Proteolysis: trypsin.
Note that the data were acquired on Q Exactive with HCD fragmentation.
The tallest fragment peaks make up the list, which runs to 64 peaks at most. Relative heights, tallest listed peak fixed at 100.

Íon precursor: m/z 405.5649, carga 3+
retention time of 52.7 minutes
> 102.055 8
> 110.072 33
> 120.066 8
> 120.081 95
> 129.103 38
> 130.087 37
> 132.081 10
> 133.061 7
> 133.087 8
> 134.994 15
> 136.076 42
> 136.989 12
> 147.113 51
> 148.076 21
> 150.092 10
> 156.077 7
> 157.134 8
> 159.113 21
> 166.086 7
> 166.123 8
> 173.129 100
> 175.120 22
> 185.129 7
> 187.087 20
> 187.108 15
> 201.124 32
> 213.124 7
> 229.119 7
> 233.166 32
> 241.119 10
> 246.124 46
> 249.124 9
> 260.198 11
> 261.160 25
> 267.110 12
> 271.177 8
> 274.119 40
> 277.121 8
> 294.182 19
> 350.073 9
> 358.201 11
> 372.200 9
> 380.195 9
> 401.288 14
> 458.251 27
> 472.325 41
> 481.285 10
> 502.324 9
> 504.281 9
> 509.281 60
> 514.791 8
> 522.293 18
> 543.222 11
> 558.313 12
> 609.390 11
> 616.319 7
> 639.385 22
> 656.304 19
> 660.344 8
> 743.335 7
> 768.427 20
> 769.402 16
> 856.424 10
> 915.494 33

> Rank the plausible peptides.
  VSLFEHELIK 99%

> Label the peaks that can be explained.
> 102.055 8 [E immonium]
> 110.072 33 [H immonium]
> 120.066 8 [none]
> 120.081 95 [F immonium]
> 129.103 38 [y1-H2O]
> 130.087 37 [y1-NH3]
> 132.081 10 [none]
> 133.061 7 [none]
> 133.087 8 [none]
> 134.994 15 [none]
> 136.076 42 [none]
> 136.989 12 [none]
> 147.113 51 [y1]
> 148.076 21 [none]
> 150.092 10 [none]
> 156.077 7 [none]
> 157.134 8 [none]
> 159.113 21 [a2]
> 166.086 7 [none]
> 166.123 8 [none]
> 173.129 100 [none]
> 175.120 22 [none]
> 185.129 7 [none]
> 187.087 20 [none]
> 187.108 15 [b2]
> 201.124 32 [none]
> 213.124 7 [none]
> 229.119 7 [none]
> 233.166 32 [none]
> 241.119 10 [none]
> 246.124 46 [none]
> 249.124 9 [none]
> 260.198 11 [y2]
> 261.160 25 [none]
> 267.110 12 [none]
> 271.177 8 [none]
> 274.119 40 [none]
> 277.121 8 [none]
> 294.182 19 [none]
> 350.073 9 [none]
> 358.201 11 [none]
> 372.200 9 [none]
> 380.195 9 [HEL internal]
> 401.288 14 [none]
> 458.251 27 [y7++]
> 472.325 41 [none]
> 481.285 10 [none]
> 502.324 9 [y4]
> 504.281 9 [none]
> 509.281 60 [none]
> 514.791 8 [y8++]
> 522.293 18 [none]
> 543.222 11 [FEHE internal]
> 558.313 12 [y9++]
> 609.390 11 [none]
> 616.319 7 [none]
> 639.385 22 [y5]
> 656.304 19 [none]
> 660.344 8 [none]
> 743.335 7 [none]
> 768.427 20 [y6]
> 769.402 16 [none]
> 856.424 10 [none]
> 915.494 33 [y7]

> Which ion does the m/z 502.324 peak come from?
The ion y4 gives the peak at m/z 502.324; it corresponds to the last 4 residues (ELIK), charge 1+.

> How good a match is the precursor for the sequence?
Calculation gives m/z 405.5642, hence an error of +1.8 ppm.

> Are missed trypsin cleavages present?
No missed sites.

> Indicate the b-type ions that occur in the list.
b2.